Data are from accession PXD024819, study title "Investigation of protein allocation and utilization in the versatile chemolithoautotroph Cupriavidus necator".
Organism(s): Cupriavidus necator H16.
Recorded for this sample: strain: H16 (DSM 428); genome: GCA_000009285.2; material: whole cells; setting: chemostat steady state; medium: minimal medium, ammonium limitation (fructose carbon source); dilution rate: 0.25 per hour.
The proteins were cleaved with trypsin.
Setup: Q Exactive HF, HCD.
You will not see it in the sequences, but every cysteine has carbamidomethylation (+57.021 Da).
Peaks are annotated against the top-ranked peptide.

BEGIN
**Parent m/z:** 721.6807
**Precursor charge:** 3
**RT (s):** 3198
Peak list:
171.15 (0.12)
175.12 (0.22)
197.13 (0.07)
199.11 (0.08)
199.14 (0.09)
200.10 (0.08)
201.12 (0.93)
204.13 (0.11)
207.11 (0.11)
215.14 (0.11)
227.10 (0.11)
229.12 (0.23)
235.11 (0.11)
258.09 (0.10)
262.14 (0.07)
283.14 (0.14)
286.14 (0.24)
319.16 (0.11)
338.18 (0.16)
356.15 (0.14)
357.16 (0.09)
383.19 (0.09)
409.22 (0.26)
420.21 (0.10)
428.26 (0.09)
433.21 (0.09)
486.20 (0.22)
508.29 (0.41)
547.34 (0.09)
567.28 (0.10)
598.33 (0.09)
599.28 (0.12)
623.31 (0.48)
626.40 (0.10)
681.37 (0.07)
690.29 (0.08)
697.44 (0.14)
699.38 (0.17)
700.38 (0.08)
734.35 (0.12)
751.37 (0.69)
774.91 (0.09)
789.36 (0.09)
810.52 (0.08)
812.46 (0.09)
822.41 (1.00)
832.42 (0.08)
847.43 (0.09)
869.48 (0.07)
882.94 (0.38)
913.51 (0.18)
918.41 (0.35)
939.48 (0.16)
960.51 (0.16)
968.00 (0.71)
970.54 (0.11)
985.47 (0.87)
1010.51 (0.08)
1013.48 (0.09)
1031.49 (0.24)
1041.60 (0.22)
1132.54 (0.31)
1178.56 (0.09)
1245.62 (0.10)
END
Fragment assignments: 175.12 is y(1) +R; 338.18 is y(2) +Y; 409.22 is y(3) +A; 508.29 is y(4) +V; 623.31 is y(5) +D; 751.37 is y(6) +Q; 822.41 is y(7) +A; 985.47 is y(8) +Y; 1132.54 is y(9) +F; 1245.62 is y(10) +L; 199.14 is b(2) +VV; 433.21 is b(4) +SM[+15.9949]; 690.29 is b(6) +PC; 789.36 is b(7) +V; 918.41 is b(8) +E; 1031.49 is b(9) +L; 1178.56 is b(10) +F; 734.35 is y(6)-NH3; 1013.48 is b(9)-H2O; 171.15 is a(2); 200.10 is internal AQ; 201.12 is internal VE-CO; 207.11 is internal YA-CO; 229.12 is internal VE; 235.11 is internal YA; 258.09 is internal PC; 286.14 is internal DVA; 357.16 is internal PCV; 486.20 is internal PCVE
Proposed sequence: VVSM[+15.9949]PCVELFYAQDVAYR, 0.99
Modifications: oxidation on M4; Elemental formula: C97H147N23O29S2; Error: +1.2 ppm; Bonds covered: 14 of 17; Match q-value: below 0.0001; From protein: Transketolase, chromosomal (cbbTC, P21725); Location: 585-602; Organism: Cupriavidus necator; Neutral mass: 2162.020 Da; Order taken from the database: S3-M4, P5-C6
Likely co-fragmented peptide: SDSAALHDLVAQM[+15.9949]LAVVPGVR, charge 3, m/z 722.38; its peaks: 428.26 is y(4); 626.40 is y(6); 697.44 is y(7); 810.52 is y(8)